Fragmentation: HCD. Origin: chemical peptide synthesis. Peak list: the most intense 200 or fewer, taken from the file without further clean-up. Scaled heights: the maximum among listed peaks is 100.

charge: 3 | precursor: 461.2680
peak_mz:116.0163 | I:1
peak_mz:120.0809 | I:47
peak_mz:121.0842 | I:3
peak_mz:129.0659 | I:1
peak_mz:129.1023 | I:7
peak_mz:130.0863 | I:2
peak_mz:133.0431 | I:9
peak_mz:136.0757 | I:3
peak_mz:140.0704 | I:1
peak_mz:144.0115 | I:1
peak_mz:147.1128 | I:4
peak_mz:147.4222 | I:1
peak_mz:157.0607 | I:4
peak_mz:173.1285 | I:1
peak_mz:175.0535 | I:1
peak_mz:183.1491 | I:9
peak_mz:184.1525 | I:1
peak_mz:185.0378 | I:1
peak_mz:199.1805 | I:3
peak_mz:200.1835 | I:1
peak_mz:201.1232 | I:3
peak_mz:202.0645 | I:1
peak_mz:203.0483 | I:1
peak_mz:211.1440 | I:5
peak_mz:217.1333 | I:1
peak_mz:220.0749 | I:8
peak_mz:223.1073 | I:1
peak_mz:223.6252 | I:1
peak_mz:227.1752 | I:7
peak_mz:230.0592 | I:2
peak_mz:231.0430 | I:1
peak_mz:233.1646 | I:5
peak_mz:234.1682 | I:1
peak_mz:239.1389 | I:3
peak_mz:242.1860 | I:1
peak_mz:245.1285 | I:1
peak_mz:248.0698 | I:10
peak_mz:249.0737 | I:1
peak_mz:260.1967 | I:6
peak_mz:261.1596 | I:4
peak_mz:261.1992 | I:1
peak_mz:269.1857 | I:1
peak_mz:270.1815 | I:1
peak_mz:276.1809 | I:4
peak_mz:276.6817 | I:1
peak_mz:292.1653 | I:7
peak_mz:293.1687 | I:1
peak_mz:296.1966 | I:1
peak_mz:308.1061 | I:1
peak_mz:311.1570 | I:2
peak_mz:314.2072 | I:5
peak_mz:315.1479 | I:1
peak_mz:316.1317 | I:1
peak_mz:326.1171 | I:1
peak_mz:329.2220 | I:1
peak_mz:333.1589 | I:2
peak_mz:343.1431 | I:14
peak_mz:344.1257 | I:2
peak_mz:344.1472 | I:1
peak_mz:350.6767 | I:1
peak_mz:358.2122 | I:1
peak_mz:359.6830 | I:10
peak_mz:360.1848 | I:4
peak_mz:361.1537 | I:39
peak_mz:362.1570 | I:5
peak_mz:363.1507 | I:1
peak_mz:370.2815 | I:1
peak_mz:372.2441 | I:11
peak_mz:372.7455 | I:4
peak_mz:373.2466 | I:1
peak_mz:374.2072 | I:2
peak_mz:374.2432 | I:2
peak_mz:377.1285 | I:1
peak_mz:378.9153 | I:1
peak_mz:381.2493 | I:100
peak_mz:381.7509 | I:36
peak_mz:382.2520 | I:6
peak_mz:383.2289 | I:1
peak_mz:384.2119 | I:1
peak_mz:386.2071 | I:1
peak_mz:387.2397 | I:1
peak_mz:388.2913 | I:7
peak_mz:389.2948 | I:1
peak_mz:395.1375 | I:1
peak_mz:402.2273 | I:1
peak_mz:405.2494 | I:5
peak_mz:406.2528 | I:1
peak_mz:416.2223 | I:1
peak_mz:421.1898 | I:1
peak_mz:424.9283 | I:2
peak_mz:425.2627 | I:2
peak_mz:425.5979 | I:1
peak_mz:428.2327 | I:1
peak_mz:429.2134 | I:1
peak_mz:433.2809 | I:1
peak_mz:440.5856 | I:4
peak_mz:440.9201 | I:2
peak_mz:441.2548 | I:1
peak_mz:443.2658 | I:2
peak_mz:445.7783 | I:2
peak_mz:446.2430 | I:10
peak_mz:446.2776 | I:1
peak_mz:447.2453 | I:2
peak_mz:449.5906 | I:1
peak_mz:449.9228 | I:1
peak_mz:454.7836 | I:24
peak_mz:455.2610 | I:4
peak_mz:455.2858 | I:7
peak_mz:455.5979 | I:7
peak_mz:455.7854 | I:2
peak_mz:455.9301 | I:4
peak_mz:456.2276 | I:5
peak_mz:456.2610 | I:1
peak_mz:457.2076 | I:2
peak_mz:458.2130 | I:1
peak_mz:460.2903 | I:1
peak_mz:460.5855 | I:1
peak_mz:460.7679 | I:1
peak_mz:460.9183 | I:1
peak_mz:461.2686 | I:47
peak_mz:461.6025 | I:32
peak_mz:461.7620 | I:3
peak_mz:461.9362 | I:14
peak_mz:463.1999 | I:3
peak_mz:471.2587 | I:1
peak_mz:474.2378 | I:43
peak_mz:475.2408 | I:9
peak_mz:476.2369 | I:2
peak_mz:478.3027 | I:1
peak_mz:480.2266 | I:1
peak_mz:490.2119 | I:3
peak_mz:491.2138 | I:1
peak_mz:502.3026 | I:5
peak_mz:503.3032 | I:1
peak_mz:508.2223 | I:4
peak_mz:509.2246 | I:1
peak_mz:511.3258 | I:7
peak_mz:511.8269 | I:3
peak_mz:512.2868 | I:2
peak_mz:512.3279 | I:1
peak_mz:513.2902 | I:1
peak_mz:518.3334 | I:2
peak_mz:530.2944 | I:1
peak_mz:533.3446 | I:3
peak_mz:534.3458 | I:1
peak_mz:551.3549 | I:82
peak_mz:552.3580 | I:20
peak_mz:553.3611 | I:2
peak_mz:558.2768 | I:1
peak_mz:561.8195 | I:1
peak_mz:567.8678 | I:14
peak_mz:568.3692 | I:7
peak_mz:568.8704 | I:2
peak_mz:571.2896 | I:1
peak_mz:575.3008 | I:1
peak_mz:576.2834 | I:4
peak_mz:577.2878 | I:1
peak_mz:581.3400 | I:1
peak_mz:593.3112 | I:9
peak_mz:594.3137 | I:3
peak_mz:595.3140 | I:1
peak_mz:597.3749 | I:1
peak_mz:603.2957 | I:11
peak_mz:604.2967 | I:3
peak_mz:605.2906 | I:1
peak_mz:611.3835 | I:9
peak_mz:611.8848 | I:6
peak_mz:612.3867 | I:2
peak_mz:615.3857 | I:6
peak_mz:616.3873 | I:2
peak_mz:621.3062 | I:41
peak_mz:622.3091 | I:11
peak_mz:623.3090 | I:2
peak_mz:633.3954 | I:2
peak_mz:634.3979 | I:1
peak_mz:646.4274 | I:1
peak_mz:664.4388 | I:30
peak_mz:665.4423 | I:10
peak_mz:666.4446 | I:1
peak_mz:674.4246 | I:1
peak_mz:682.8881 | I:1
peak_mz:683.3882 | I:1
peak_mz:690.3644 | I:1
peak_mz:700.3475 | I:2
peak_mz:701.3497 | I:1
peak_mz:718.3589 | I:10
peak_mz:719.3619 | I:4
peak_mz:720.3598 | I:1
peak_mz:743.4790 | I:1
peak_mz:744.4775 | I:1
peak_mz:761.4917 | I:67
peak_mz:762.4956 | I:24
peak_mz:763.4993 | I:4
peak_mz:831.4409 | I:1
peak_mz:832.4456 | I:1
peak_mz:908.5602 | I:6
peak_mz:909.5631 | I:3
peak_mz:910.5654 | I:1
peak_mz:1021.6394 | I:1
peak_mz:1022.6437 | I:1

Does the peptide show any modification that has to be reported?
Yes, this peptide has carbamidomethylation on C1.

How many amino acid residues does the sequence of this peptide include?
11 amino acid residues.

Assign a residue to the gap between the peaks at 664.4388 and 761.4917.
Difference 97.0529, in line with proline (P) (residue mass 97.0528).

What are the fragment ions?
imm F (120.0809) | imm F+i (121.0842) | y1-H2O (129.1023) | y1-NH3 (130.0863) | a1 (133.0431) | imm Y (136.0757) | y1 (147.1128) | internal-SL-CO (173.1285) | internal-PI-CO (183.1491) | internal-PI-CO+i (184.1525) | internal-LL-CO (199.1805) | internal-LL-CO+i (200.1835) | internal-SL (201.1232) | internal-PI (211.1440) | internal-FP-CO (217.1333) | a2 (220.0749) | internal-LL (227.1752) | b2-H2O (230.0592) | internal-LF-CO (233.1646) | internal-LF-CO+i (234.1682) | y2-H2O (242.1860) | internal-FP (245.1285) | b2 (248.0698) | b2+i (249.0737) | y2 (260.1967) | internal-LF (261.1596) | y2+i (261.1992) | y4²⁺ (276.1809) | y4²⁺+i (276.6817) | internal-YK (292.1653) | internal-YK+i (293.1687) | internal-SLL-H2O (296.1966) | internal-SLL (314.2072) | a3 (333.1589) | b3-H2O (343.1431) | b3-H2O+i (344.1472) | internal-LFP (358.2122) | b3 (361.1537) | b3+i (362.1570) | y3-H2O (370.2815) | internal-PIY (374.2072) | internal-LLF (374.2432) | y9³⁺ (378.9153) | y6²⁺ (381.2493) | y6²⁺+i (381.7509) | y6²⁺+2i (382.2520) | y3 (388.2913) | y3+i (389.2948) | internal-IYK (405.2494) | internal-IYK+i (406.2528) | a4 (446.2430) | a4+i (447.2453) | y7²⁺ (454.7836) | prec-H2O³⁺ (455.2610) | y7²⁺+i (455.2858) | prec-NH3³⁺ (455.5979) | y7²⁺+2i (455.7854) | prec-NH3³⁺+i (455.9301) | b4-H2O (456.2276) | prec-NH3³⁺+2i (456.2610) | prec³⁺ (461.2686) | prec³⁺+i (461.6025) | prec³⁺+2i (461.9362) | b4 (474.2378) | b4+i (475.2408) | internal-PIYK (502.3026) | internal-PIYK+i (503.3032) | y8²⁺ (511.3258) | y8²⁺+i (511.8269) | y8²⁺+2i (512.3279) | internal-IYKI (518.3334) | y4-H2O (533.3446) | y4-H2O+i (534.3458) | y4 (551.3549) | y4+i (552.3580) | y4+2i (553.3611) | y9²⁺ (567.8678) | y9²⁺+i (568.3692) | y9²⁺+2i (568.8704) | a5 (593.3112) | a5+i (594.3137) | a5+2i (595.3140) | b5-H2O (603.2957) | b5-H2O+i (604.2967) | y10²⁺ (611.3835) | y10²⁺+i (611.8848) | y10²⁺+2i (612.3867) | internal-PIYKI (615.3857) | internal-PIYKI+i (616.3873) | b5 (621.3062) | b5+i (622.3091) | b5+2i (623.3090) | y5 (664.4388) | y5+i (665.4423) | y5+2i (666.4446) | a6 (690.3644) | b6-H2O (700.3475) | b6-H2O+i (701.3497) | b6 (718.3589) | b6+i (719.3619) | b6+2i (720.3598) | y6 (761.4917) | y6+i (762.4956) | y6+2i (763.4993) | b7 (831.4409) | b7+i (832.4456) | y7 (908.5602) | y7+i (909.5631) | y7+2i (910.5654) | y8 (1021.6394) | y8+i (1022.6437)

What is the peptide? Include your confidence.
C(cam)SLLFPIYKIK [99%]